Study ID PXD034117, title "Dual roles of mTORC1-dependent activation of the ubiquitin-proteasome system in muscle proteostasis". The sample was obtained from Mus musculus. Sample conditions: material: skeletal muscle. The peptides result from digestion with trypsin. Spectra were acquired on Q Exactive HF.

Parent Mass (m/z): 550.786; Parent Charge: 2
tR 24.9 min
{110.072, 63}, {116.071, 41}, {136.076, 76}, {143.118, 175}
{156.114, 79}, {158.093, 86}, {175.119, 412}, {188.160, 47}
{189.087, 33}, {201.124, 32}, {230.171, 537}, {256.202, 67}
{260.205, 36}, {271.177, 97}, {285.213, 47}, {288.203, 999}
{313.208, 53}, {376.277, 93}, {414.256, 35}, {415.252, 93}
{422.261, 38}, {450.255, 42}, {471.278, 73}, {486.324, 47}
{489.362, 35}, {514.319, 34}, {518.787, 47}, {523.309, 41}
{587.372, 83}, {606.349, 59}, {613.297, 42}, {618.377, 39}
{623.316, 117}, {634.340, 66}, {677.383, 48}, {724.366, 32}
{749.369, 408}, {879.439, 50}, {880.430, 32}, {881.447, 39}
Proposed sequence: (tmt)-M(ox)TGYDIR
Chance of being right: 99%
Elemental formula: C44[13C]4H78N11[15N]O15S | Calculated monoisotopic mass: 1099.5535 Da | Explained intensity: 68% | Protein match: Nebulin (Neb, A0A571BF58) | Protein positions: 4463-4469 | Taxon: Mus musculus | Neutral mass: 1099.557 Da | Stretches of unproven order: G3-D5
Interpreted peaks: [(136.076, "Y immonium"), (158.093, "y1-NH3"), (175.119, "y1"), (230.171, "tag ion"), (271.177, "y2-NH3"), (288.203, "y2"), (414.256, "b2-CH4SO"), (450.255, "a2"), (471.278, "b3-CH4SO"), (518.787, "precursor-CH4SO++"), (623.316, "y5"), (634.340, "b4-CH4SO"), (724.366, "y6"), (749.369, "b5-CH4SO")]